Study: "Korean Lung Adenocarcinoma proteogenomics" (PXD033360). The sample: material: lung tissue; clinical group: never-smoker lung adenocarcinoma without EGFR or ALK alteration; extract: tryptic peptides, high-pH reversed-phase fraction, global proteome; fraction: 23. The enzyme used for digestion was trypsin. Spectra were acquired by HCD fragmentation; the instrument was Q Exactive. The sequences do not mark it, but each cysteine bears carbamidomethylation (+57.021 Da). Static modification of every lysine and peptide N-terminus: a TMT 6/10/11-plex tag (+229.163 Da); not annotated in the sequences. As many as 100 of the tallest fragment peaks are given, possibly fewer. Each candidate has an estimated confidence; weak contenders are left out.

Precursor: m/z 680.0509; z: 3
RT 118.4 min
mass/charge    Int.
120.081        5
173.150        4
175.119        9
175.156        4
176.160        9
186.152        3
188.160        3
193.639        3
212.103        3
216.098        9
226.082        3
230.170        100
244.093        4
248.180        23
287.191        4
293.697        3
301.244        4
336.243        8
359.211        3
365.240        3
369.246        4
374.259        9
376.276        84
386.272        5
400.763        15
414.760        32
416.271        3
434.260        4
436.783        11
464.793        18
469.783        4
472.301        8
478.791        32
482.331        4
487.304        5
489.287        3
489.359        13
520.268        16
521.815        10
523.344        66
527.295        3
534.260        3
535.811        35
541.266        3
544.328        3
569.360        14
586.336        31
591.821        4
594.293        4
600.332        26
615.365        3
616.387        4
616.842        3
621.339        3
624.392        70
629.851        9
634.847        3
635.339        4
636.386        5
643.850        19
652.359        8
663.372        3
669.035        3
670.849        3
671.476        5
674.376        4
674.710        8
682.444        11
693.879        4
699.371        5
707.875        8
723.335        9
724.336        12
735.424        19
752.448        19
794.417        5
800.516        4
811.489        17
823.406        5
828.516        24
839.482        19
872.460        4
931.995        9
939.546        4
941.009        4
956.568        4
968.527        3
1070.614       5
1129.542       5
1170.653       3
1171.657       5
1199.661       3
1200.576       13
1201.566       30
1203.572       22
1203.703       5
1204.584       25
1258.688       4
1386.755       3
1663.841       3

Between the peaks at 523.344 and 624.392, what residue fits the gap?
The spacing comes out at 101.048. That corresponds to threonine (T), residue mass 101.048.

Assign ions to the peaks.
y(1) +K at 376.28 | y(2) +F at 523.34 | y(3) +T at 624.39 | y(4) +Q at 752.45 | y(5) +S at 839.48 | y(6) +E at 968.53 | b(1) +R at 386.27 | b(1)^2 at 193.64 | b(3)^2 +IS at 293.70 | b(5) +LE at 828.52 | b(5)^2 at 414.76 | b(6) +Q at 956.57 | b(6)^2 at 478.79 | b(7) +N at 1070.61 | b(7)^2 at 535.81 | b(8) +E at 1199.66 | b(8)^2 at 600.33 | b(9)^2 +S at 643.85 | b(10)^2 +Q at 707.88 | y(4)-NH3 at 735.42 | b(2)-NH3 at 482.33 | b(3)-NH3 at 569.36 | b(4)-NH3 at 682.44 | b(5)-NH3 at 811.49 | b(6)-NH3 at 939.55 | b(6)-H2O^2 at 469.78 | b(7)-NH3^2 at 527.30 | b(8)-NH3^2 at 591.82 | b(9)-H2O^2 at 634.85 | b(9)-NH3^2 at 635.34 | b(10)-NH3^2 at 699.37 | a(5) at 800.52 | a(8) at 1171.66 | parent-NH3^3 at 674.38 | int SQ at 216.10 | int NE-H2O at 226.08 | int NE at 244.09 | imm F at 120.08 | whole tag at 230.17 | parent-NH3^3+i at 674.71

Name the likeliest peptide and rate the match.
RISLEQNESQTFK
Match confidence: 99%
Lower-ranked matches: none

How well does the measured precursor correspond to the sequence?
Expected m/z 680.0493; deviation +2.4 ppm.